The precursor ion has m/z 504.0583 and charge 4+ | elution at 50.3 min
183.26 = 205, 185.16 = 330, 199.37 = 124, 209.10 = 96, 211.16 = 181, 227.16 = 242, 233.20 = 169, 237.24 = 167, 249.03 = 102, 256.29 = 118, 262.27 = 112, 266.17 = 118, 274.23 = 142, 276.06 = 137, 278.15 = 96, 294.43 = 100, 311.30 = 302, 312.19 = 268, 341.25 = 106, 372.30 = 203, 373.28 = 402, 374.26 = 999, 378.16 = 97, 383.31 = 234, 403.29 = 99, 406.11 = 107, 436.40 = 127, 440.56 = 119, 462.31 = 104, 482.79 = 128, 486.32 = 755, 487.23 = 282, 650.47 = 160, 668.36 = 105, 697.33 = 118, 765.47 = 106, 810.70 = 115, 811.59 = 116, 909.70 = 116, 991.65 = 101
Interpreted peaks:
211.16: b2-18
383.31: y3
436.40: b4-18
668.36: b6
697.33: y6
765.47: b7
810.70: y7
909.70: y8
991.65: b9
Peptide matches:
1. LDKPVDPLLLVLSNIHVK (prob. 99%)
Mods: none
Chemical formula: C94H161N23O25
Monoisotopic mass: 2012.2034 Da
Error: +0.3 ppm
Share of listed intensity explained: 16%
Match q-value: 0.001
Protein match: Hexamerin 70b (Hex70b, Q6J4Q1)
Location: 650-667
Taxon: Apis mellifera
Residues whose order the peaks leave open: L1-D6, S13-I15, H16-K18

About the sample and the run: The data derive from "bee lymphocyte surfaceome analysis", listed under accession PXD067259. Organism of origin: Apis mellifera. Sample details: material: hemocytes; extract: cell-surface tryptic shaving peptides. Protein cleavage by trypsin. MS/MS on Orbitrap Exploris 240, fragmentation by HCD. Fragments were measured at unit resolution, so match them within 0.5 m/z.